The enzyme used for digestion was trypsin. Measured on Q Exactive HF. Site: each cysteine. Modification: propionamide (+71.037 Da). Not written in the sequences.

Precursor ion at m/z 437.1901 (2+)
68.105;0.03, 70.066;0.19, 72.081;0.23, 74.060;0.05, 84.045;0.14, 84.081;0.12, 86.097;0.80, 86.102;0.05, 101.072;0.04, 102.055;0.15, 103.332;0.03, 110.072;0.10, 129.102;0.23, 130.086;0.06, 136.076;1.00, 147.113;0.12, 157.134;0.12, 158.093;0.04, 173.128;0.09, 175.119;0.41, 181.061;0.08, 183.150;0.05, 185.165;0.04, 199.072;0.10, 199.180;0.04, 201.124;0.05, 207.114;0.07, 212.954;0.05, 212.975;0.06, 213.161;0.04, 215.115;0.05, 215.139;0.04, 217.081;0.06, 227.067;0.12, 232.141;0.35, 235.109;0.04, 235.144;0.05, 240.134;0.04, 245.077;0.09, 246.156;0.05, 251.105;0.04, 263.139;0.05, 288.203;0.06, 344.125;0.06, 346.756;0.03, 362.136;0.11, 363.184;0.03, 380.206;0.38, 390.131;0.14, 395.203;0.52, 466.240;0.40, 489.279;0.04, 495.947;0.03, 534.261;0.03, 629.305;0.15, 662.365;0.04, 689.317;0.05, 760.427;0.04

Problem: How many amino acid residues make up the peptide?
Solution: Its length is 7 residues.

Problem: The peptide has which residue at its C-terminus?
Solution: The residue is arginine (R).

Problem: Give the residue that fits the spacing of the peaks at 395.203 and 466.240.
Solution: A difference of 71.037 is observed; it matches alanine (A), residue mass 71.037.

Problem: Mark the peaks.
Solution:
  84.045 Imm-E-H2O
  102.055 a1
  136.076 Imm-Y
  158.093 y1-NH3
  175.119 y1
  207.114 int. YA-CO
  215.115 y2-NH3
  217.081 a2
  227.067 b2-H2O
  232.141 y2
  235.109 int. YA
  245.077 b2
  390.131 b3-H2O
  395.203 y3
  466.240 y4
  629.305 y5

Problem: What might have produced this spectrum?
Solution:
* EDYAYGR	confident

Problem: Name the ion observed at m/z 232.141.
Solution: The ion y2 accounts for m/z 232.141: the last 2 residues (GR), charge 1+.

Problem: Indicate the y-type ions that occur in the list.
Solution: y1, y2, y3, y4 and y5.